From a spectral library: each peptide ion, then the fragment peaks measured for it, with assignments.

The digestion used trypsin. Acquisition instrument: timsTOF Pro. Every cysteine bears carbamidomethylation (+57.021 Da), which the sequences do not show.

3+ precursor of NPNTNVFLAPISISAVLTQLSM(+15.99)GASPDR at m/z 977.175
	971.495, 999 (b9)
	474.229, 852 (y4)
	1363.739, 599 (b13-H2O)
	1638.884, 569 (b16)
	761.407, 512
	836.358, 427 (y8)
	640.306, 382 (b6)
	949.443, 372 (y9)
	602.286, 350 (y6)
	1450.761, 343 (b14-H2O)
	387.198, 327 (y3)
	1178.547, 315 (y11)
	1181.633, 295 (b11)
	1539.826, 272 (b15)
	1291.632, 233 (y12)
	1751.963, 221 (b17)
	749.319, 215 (y7)
	1854.022, 198
	1250.654, 184 (b12-H2O)
	838.358, 170
	635.338, 153
	787.371, 143 (b7)
	2094.150, 141 (b20)
	668.401, 130
	979.014, 130
	772.357, 124 (y8-CH4SO)
	1381.746, 120 (b13)
	623.278, 118 (b6-NH3)
	954.465, 117 (b9-NH3)
	625.831, 107
	905.515, 101
	734.895, 96
	541.236, 96 (b5)
	1077.497, 92 (y10)
	1850.977, 88
	1390.708, 86 (y13)
	901.455, 76 (b8 13C)
	546.272, 73
	900.456, 71 (b8)
	551.314, 70
	480.277, 70
	646.312, 69 (y12++)
	672.333, 66
	1124.674, 63
	473.248, 61
	432.157, 60
	534.779, 56
	770.380, 55
	761.924, 54
	1077.531, 54
	280.163, 52
	1161.514, 52 (y11-NH3)
	1137.096, 52 (y22-NH3++)
	270.143, 51
	626.348, 51
	696.350, 51
	751.325, 51
	981.506, 51
	781.471, 50
	1268.655, 50 (b12)
	427.193, 49 (b4)
	956.475, 49
	589.777, 46 (y11++)
	918.499, 46
Confidence: confident, 98%

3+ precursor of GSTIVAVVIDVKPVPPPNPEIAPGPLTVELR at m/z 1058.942
	1796.988, 999 (y17)
	2448.383, 633 (y23)
	981.569, 579 (y9)
	2547.449, 555 (y24)
	1391.786, 544 (y13)
	899.500, 482
	2122.206, 410
	2335.303, 359 (y22)
	1052.606, 353 (y10)
	628.366, 344 (b7)
	2646.522, 290 (y25)
	727.433, 278 (b8)
	2717.552, 250 (y26)
	1378.829, 220 (b14)
	2115.990, 184
	2816.621, 171 (y27)
	840.515, 164 (b9)
	2194.235, 143 (b22)
	2220.260, 141 (y21)
	610.350, 136 (b7-H2O)
	1993.101, 133 (y19)
	529.296, 127 (b6)
	1784.036, 109 (b18)
	709.418, 108 (b8-H2O)
	1089.615, 92
	850.972, 91
	816.425, 87
	1165.699, 83 (y11)
	406.205, 80 (int PPPN)
	737.938, 71
	2115.884, 61
	2097.984, 59
	526.805, 58 (y10++)
	430.229, 57
	955.549, 56 (b10)
	3173.819, 55
	2114.207, 50
	632.306, 47 (int PPPNPE)
	1112.135, 47
	1055.654, 42
	822.510, 41 (b9-H2O)
	640.382, 41 (b13++)
	601.376, 40
	745.385, 40
	884.521, 40 (y8)
	628.384, 38
	1053.277, 38 (p-NH3+++)
	751.472, 37
	511.286, 37 (b6-H2O)
	730.431, 37
	359.188, 36 (b4)
	610.368, 35
	340.193, 32
	457.255, 32
	1173.165, 31
	850.465, 30 (y16++)
	1048.094, 29
	614.354, 28
	1091.625, 26
	691.416, 25
	516.222, 25
	600.371, 25 (a7)
	899.035, 25
	1393.819, 25
Confidence: confident, 99%

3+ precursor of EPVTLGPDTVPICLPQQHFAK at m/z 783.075
	1338.697, 999 (y11)
	1807.918, 604 (y16)
	855.444, 494
	1128.565, 270 (y9)
	409.207, 259 (b4-H2O)
	391.196, 230
	504.282, 222
	1750.899, 217 (y15)
	2345.199, 202
	2022.052, 128 (y18)
	1009.521, 125 (b10)
	758.396, 125 (y6)
	968.526, 120 (y8)
	961.496, 120 (y17++ 13C)
	892.439, 117 (b9-H2O)
	579.315, 104 (b6-H2O)
	2348.154, 104
	452.213, 102
	470.228, 100
	809.402, 86 (b8)
	502.275, 85 (y4)
	522.290, 83 (b5-H2O)
	561.299, 75
	911.452, 67 (b9 13C)
	2121.111, 67 (y19)
	961.002, 66 (y17++)
	910.445, 66 (b9)
	967.517, 65
	827.921, 60
	719.386, 59 (y12++)
	991.517, 58 (b10-H2O)
	895.950, 49 (y16-NH3++)
	709.341, 48 (int PQQHFA)
	602.353, 44
	793.437, 44
	680.361, 43
	371.172, 43 (int PIC)
	1659.823, 43
	838.421, 43 (y7-NH3)
	394.185, 42 (int QQH)
	866.443, 42
	612.330, 41
	455.728, 41
	472.217, 40
	638.297, 40
	540.301, 39 (b5)
	2219.129, 39
	2122.951, 39
	784.682, 37
	973.499, 36
	741.062, 35
	1059.466, 35
	855.403, 34
	427.221, 34 (b4)
	855.448, 34 (y7)
	621.826, 33
	442.221, 33
	567.279, 33
	491.240, 30
	1530.736, 30
	280.169, 29
	504.253, 29
	512.319, 29
	365.255, 29
Confidence: confident, 99%